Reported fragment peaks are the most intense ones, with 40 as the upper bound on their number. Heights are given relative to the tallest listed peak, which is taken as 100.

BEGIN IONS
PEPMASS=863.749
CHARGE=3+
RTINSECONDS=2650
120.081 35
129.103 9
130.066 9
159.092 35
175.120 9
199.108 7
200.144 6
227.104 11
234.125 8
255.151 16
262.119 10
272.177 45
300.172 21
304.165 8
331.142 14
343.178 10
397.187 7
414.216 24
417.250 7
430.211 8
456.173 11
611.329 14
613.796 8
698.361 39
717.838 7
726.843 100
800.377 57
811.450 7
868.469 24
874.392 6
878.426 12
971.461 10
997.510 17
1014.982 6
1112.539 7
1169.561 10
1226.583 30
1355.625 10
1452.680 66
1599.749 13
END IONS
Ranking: {"WLNFSWGVFPEGGDEGISGHLER": "99%"}
Mods: none; Theoretical neutral mass: 2588.2084 Da; Intensity explained: 95%; Backbone bonds with an ion: 19 of 22; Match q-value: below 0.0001; Neutral mass: 2588.225 Da; Residues whose order the peaks leave open: W1-L2, G7-V8, G19-H20
What each peak is: 120.08 -> imm. F, 159.09 -> imm. W, 175.12 -> y1, 199.11 -> internal PE-CO, 227.10 -> internal PE, 234.13 -> internal NF-CO, 262.12 -> internal NF, 272.18 -> a2, 300.17 -> b2, 304.17 -> y2, 331.14 -> internal SWG, 343.18 -> internal WGV, 397.19 -> b3-NH3, 414.22 -> b3, 417.25 -> y3, 430.21 -> internal SWGV, 456.17 -> internal PEGGD, 611.33 -> y5, 613.80 -> y12^2, 698.36 -> y6, 717.84 -> y14-H2O^2, 726.84 -> y14^2, 800.38 -> y15^2, 811.45 -> y7, 868.47 -> y8, 874.39 -> b7-NH3, 878.43 -> y17^2, 971.46 -> y18^2, 997.51 -> y9, 1014.98 -> y19^2, 1112.54 -> y10, 1169.56 -> y11, 1226.58 -> y12, 1355.63 -> y13, 1452.68 -> y14, 1599.75 -> y15

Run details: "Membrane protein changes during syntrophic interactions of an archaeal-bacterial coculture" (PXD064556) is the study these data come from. Organisms in this study: Nitratidesulfovibrio vulgaris str. Hildenborough and Methanococcus maripaludis S2. Stationary-phase cells pelleted, washed, sonicated in Tris; 100 µg protein reduced, alkylated and trypsin-digested by protein aggregation capture; peptides analysed by EASY nanoLC1000 with Orbitrap Exploris 480 MS/MS, label-free. Proteins were proteolysed with trypsin. Instrument and fragmentation method: Orbitrap Exploris 480, HCD.